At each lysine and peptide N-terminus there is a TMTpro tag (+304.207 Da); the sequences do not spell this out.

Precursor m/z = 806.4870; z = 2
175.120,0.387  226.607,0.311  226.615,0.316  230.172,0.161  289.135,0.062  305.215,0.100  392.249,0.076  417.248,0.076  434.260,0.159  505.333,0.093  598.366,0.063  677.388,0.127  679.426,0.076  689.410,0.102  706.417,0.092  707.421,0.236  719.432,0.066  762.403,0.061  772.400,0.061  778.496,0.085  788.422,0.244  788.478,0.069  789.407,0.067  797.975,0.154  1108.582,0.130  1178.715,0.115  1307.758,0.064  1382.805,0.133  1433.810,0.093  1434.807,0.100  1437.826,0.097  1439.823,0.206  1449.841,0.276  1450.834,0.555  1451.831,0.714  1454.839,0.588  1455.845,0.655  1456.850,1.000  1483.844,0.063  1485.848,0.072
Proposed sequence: ELKSEIER (85%)
Modified residues: only the fixed ones | Formula: C58[13C]14H124N14[15N]4O22 | Calculated monoisotopic mass: 1610.9489 Da | Backbone bonds with an ion: 3 of 7 | Protein match: Leucine zipper protein 1 (Luzp1, Q8R4U7) | Species: Mus musculus | Neutral mass: 1610.959 Da | Order not fixed by the main ion series: L2-E5, I6-E7
Ion assignments:
  175.120 y_1
  305.215 intact tag
  417.248 y_3
  434.260 b_1
  598.366 b_5++
  719.432 b_7++
  797.975 precursor-NH3++
  1178.715 y_7

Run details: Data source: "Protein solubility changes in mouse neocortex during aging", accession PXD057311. The sample material stems from Mus musculus. Neocortex tissue fractions run on short gels, in-gel trypsin digestion, TMT 18-plex labelling, pooling, basic pH reverse phase fractionation, nano C18 LC-MS/MS (90 min gradient) in data-dependent HCD mode on an Orbitrap. Experimental condition: run type: fraction series; material: neocortex; fraction: basic pH fraction 64. The proteins had been digested by trypsin. For these measurements the instrument was Orbitrap Exploris 480 and fragmentation was done by HCD.